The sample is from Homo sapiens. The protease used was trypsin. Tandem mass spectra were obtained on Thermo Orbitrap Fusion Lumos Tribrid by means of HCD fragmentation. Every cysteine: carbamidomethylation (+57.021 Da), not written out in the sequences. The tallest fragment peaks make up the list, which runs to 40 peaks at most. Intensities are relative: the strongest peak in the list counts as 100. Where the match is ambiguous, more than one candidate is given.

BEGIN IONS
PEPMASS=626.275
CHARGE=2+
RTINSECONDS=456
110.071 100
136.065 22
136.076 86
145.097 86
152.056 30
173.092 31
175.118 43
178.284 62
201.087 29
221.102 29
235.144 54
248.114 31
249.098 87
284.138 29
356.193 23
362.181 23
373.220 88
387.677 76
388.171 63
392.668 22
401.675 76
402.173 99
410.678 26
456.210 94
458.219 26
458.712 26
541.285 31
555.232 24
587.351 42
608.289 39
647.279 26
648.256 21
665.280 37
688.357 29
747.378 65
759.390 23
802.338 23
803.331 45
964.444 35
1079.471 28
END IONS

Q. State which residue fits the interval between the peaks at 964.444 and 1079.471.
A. The spacing of 115.027 matches aspartate (D), whose residue mass is 115.027.

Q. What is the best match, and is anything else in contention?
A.
- TADGCCTLPTR - confident

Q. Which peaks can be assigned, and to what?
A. 373.22 (y3) | 145.10 (a2) | 747.38 (y6) | 175.12 (y1) | 587.35 (y5) | 964.44 (y8) | 173.09 (b2) | 1079.47 (y9) | 356.19 (y3-NH3)

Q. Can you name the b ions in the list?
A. b2.

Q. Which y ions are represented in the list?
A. y1, y3, y5, y6, y8 and y9.